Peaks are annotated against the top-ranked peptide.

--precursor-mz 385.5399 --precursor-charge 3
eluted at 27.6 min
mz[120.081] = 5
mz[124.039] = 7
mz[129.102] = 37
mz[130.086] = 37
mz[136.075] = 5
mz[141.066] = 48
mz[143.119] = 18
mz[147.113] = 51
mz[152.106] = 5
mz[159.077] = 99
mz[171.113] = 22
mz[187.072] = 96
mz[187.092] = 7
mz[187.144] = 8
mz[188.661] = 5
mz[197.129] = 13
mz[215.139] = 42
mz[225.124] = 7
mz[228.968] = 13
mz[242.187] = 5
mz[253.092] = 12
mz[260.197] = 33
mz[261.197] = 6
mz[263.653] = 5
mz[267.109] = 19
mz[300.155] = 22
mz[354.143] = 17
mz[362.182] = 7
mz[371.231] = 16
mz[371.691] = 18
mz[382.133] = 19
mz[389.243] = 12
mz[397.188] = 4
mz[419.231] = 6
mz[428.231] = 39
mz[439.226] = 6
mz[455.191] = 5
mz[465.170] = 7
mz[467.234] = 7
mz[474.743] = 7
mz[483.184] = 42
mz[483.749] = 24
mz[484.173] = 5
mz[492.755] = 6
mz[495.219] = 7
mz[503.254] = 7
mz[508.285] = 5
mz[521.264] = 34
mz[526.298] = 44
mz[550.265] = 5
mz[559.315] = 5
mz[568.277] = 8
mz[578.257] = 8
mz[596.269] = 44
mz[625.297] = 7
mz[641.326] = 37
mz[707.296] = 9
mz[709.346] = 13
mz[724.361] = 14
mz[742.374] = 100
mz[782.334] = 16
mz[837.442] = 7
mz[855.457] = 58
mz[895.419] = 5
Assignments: y1+ +K at 147.113 | y2+ +L at 260.197 | y3+ +E at 389.243 | y4+ +H at 526.298 | y4++ at 263.653 | y5+ +D at 641.326 | y6+ +T at 742.374 | y6++ at 371.691 | y7+ +L at 855.457 | y7++ at 428.231 | y8++ +E at 492.755 | y9++ +G at 521.264 | b2+ +LG at 171.113 | b3+ +E at 300.155 | b8+ at 895.419 | y1-H2O+ at 129.102 | y1-NH3+ at 130.086 | y2-H2O+ at 242.187 | y3-H2O+ at 371.231 | y4-H2O+ at 508.285 | y6-H2O+ at 724.361 | y7-H2O+ at 837.442 | y7-H2O++ at 419.231 | y8-H2O++ at 483.749 | a2+ at 143.119 | int(GE-CO) at 159.077 | int(GE) at 187.072 | int(LT-CO) at 187.144 | int(LT-H2O) at 197.129 | int(LT) at 215.139 | int(DH) at 253.092 | int(HE) at 267.109 | int(TDH) at 354.143 | int(DHE) at 382.133 | int(TDHE) at 483.184 | int(DHEL) at 495.219
Peptide candidates:
#1 LGELTDHELK (99%)
Elemental formula: C50H83N13O18
Theoretical neutral mass: 1153.5979 Da
Precursor error: -0.0 ppm
Matched intensity: 79%
Cleavages seen: 9 of 9
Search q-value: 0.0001

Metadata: Proteins were subjected to digestion with trypsin. Mass spectrometer: Orbitrap Exploris 480. Fragmentation method: HCD.